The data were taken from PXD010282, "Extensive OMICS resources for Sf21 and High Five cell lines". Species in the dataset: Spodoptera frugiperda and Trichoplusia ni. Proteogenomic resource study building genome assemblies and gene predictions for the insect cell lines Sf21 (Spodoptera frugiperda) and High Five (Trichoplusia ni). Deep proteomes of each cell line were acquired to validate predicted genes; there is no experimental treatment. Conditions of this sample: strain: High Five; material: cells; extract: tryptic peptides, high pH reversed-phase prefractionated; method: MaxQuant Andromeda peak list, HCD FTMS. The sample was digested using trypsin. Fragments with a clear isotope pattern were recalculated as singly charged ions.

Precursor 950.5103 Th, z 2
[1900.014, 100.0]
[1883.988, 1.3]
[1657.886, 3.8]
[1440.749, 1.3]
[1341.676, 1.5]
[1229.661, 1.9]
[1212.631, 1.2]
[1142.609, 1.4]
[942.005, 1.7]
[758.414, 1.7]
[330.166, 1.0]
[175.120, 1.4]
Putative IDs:
- IESIVESLRDELAAAQR	0.90
Chemical formula: C80H138N24O29
Monoisotopic mass: 1899.0062 Da
Mass error: -0.1 ppm
Matched intensity: 99%
Bonds covered: 5 of 16
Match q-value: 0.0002
Order not shown by the fragments: I1-E2, I4-E6, S7-D10, E11-Q16
Explained peaks: 175.120 y1, 758.414 y7, 1229.661 y11, 1657.886 y15, 330.166 b3, 1142.609 b10, 1212.631 y11-NH3, 1341.676 y12-NH3, 1440.749 y13-NH3, 942.005 precursor-NH3(2+), 1900.014 precursor